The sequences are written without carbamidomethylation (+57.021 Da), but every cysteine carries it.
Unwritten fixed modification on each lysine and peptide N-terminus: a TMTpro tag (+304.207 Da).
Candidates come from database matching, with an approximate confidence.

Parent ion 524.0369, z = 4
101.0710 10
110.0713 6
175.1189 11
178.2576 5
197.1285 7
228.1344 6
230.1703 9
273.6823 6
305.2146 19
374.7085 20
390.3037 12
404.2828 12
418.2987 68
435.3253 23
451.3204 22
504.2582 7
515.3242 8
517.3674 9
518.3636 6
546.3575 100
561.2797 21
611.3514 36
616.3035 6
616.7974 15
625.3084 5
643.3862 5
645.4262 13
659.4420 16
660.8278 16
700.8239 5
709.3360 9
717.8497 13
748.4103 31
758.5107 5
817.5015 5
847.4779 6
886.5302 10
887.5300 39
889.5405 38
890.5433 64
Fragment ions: {"imm. Q": 101.0710, "imm. H": 110.0713, "IN internal": 228.1344, "cleaved tag": 305.2146, "y3^2+": 374.7085, "a1": 390.3037, "b1": 418.2987, "y1": 451.3204, "y5^2+": 504.2582, "a2": 518.3636, "b2": 546.3575, "y6^2+": 561.2797, "y2": 611.3514, "y7-NH3^2+": 616.7974, "y7^2+": 625.3084, "b3": 659.4420, "y8^2+": 660.8278, "y9-NH3^2+": 709.3360, "y9^2+": 717.8497, "y3": 748.4103, "y4": 847.4779}
Peptide: LQINAQNCVHCK
Confidence in the match: very strong
Molecular formula: C76[13C]14H151N23[15N]4O25S2
Theoretical neutral mass: 2092.1167 Da
Cleavages seen: 11 of 11
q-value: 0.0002
Protein match: Electron transfer flavoprotein-ubiquinone oxidoreductase, mitochondrial (Etfdh, Q921G7)
Protein positions: 578-589
Taxon: Mus musculus
Residues the ladder does not order: none

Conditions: This one is from Mus musculus. Sample conditions: material: heart. The peptides result from digestion with trypsin. Data were collected with HCD fragmentation on Orbitrap Fusion Lumos.